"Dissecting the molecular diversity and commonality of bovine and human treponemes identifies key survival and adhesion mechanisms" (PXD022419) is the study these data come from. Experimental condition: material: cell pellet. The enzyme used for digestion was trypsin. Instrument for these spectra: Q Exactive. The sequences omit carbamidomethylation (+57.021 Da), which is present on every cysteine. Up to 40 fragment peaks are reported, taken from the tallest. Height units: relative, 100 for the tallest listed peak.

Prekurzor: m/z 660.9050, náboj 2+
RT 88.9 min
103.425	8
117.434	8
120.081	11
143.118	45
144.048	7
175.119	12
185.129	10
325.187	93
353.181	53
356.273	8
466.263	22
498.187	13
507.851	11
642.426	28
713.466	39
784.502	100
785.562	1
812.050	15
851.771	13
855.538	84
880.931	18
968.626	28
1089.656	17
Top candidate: (pyro)-QAGILAAAGLIALR
Estimated probability: 90%
Molecular formula: C60H105N17O16; Bond coverage: 6 of 13; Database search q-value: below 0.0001; Neutral mass: 1319.795 Da
Assignments:
mz,ion
784.502,y8
325.187,a4
855.538,y9
353.181,b4
713.466,y7
968.626,y10
642.426,y6
466.263,b5
175.119,y1
185.129,LA internal